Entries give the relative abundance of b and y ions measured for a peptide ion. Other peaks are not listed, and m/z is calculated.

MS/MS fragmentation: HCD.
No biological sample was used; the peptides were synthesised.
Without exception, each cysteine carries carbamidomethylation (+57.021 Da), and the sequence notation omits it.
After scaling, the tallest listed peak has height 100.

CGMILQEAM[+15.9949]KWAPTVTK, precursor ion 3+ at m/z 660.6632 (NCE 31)
147.113 23 y1
218.059 75 b2
248.160 33 y2
347.229 5 y3
349.100 100 b3
462.184 8 b4
545.329 42 y5
616.366 31 y6
639.332 18 y11^2
703.361 19 y12^2
759.903 49 y13^2
802.446 31 y7
816.445 32 y14^2
881.965 7 y15^2
930.541 7 y8
1148.613 6 y10

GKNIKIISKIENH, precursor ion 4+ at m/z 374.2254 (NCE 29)
156.077 100 y1
186.124 69 b2
243.129 4 y6^3
256.627 19 y4^2
270.120 38 y2
271.176 5 b5^2
280.824 1 y7^3
300.167 45 b3
318.519 4 y8^3
320.674 20 y5^2
327.719 16 b6^2
328.218 6 b9^3
361.217 7 y9^3
364.190 60 y6^2
365.913 4 b10^3
384.261 3 b7^2
398.912 3 y10^3
399.162 56 y3
408.927 1 b11^3
413.251 37 b4
420.732 66 y7^2
427.777 4 b8^2
436.926 20 y11^3
446.942 1 b12^3
477.274 31 y8^2
479.624 3 y12^3
491.824 5 b9^2
512.246 44 y4
597.864 2 y10^2
640.341 10 y5
654.430 7 b6
654.885 1 y11^2
727.373 35 y6
767.514 3 b7
840.457 6 y7
854.546 3 b8
953.541 1 y8

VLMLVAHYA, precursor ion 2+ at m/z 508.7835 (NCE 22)
213.160 59 b2
253.118 2 y2
344.200 16 b3
390.177 5 y3
402.707 21 y7^2
457.284 8 b4
459.249 5 y8^2
461.214 16 y4
556.353 3 b5
560.283 30 y5
673.367 35 y6
764.449 3 b7
804.407 100 y7
917.491 11 y8

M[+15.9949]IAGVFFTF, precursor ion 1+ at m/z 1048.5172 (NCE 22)
261.127 13 b2
389.185 11 b4
488.254 61 b5
635.322 65 b6
782.391 62 b7
788.398 23 y7
883.438 100 b8

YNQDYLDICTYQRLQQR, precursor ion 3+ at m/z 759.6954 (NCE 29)
175.119 7 y1
278.114 35 b2
303.178 1 y2
406.172 7 b3
496.275 4 y7^2
521.199 8 b4
544.320 2 y4
546.799 5 y8^2
626.814 26 y9^2
683.356 66 y10^2
740.870 87 y11^2
797.412 91 y12^2
878.944 92 y13^2
936.457 100 y14^2
1000.486 81 y15^2
1057.508 23 y16^2

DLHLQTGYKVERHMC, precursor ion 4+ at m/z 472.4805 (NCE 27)
179.048 79 y1
229.118 13 b2
302.128 6 y4^2
304.164 5 b5^2
310.089 14 y2
366.177 35 b3
393.851 6 y9^3
427.534 4 y10^3
447.148 4 y3
470.220 3 y11^3
479.261 13 b4
480.231 18 y7^2
507.915 13 y12^3
526.611 20 b13^3
553.601 100 y13^3
561.763 23 y8^2
570.291 33 b14^3
590.273 39 y9^2
607.320 14 b5
640.797 58 y10^2
704.827 7 y11^2
732.292 9 y5
761.369 8 y12^2
765.389 5 b7
789.413 6 b13^2
831.360 11 y6

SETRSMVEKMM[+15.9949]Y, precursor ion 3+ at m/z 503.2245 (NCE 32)
182.081 46 y1
217.082 40 b2
237.619 3 b4^2
329.117 29 y2
460.157 17 y3
474.231 12 b4
524.758 10 b9^2
561.263 37 b5
588.252 31 y4
590.278 11 b10^2
646.296 100 y10^2
692.303 61 b6
710.817 19 y11^2
717.295 43 y5
791.372 10 b7
816.363 15 y6
920.414 10 b8

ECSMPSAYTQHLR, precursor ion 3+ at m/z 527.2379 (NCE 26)
175.119 3 y1
288.203 2 y2
290.081 3 b2
377.113 2 b3
409.219 2 y6^2
488.254 7 y8^2
536.780 100 y9^2
553.320 2 y4
602.301 11 y10^2
645.817 14 y11^2
654.368 5 y5
817.432 3 y6
888.469 3 y7
975.501 2 y8
1072.553 2 y9

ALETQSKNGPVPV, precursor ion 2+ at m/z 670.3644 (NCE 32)
185.128 11 b2
215.139 100 y2
314.171 4 b3
314.207 1 y3
415.219 3 b4
465.238 1 b9^2
468.282 1 y5
513.764 1 b10^2
513.783 1 y10^2
543.277 2 b5
582.325 1 y6
630.309 2 b6
710.420 3 y7
758.404 1 b7
797.452 7 y8
872.447 2 b8
925.510 3 y9
929.469 4 b9
1026.558 5 y10
1125.590 9 b11
1155.600 2 y11

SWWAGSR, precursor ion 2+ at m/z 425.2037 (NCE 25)
175.119 1 y1
262.151 1 y2
274.119 32 b2
288.648 3 y5^2
319.172 10 y3
381.688 2 y6^2
390.210 28 y4
460.198 2 b3
531.235 1 b4
576.289 100 y5
762.368 1 y6